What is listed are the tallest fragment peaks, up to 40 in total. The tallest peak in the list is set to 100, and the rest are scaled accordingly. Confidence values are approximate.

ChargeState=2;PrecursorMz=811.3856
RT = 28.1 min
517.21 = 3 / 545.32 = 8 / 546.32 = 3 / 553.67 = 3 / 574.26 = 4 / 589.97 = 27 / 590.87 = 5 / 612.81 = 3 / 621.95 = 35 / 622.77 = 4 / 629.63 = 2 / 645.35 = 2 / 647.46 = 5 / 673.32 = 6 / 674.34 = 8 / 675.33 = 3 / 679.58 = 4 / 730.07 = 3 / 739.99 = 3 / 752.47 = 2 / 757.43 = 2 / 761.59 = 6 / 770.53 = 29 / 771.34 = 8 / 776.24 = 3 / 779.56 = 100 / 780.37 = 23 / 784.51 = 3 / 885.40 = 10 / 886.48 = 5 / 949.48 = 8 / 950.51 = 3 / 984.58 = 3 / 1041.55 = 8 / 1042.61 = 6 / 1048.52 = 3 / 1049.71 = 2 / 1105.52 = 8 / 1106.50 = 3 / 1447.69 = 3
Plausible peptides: {"YTDHGVM[+15.9949]KELQER": "99%"}
Mods: oxidation on M7 | Formula: C68H108N20O24S | Theoretical neutral mass: 1620.7566 Da | Precursor error: +0.0 ppm | Share of listed intensity explained: 29% | Bonds covered: 9 of 12 | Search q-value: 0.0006 | Species: Trypanosoma cruzi | Order taken from the database: M7-K8, L10-E12
Ion assignments:
- y4, 545.32
- y5, 674.34
- y7, 949.48
- y8, 1048.52
- y9, 1105.52
- y10^2, 621.95
- y11^2, 679.58
- y12^2, 730.07
- b4, 517.21
- b5, 574.26
- b6, 673.32
- b12, 1447.69
- y6-H2O, 784.51
- a6, 645.35
- y5 M+1, 675.33
- y7 M+1, 950.51
- y8 M+1, 1049.71
- y9 M+1, 1106.50

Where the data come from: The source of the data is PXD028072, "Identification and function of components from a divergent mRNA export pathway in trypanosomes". Sample: Trypanosoma cruzi Dm28c. Affinity-purified proteins were run into 4–12% NuPAGE gel, silver-stained, excised and digested in-gel with trypsin; peptides were analysed by nano LC-MS/MS on C18 with an Orbitrap (data-dependent CID). Conditions of this sample: strain: Dm28c; treatment: pull-down bait TcSub2. The digest was prepared with trypsin. Spectra were acquired on LTQ Orbitrap XL ETD. Expect fragment mass errors of up to 0.5 m/z.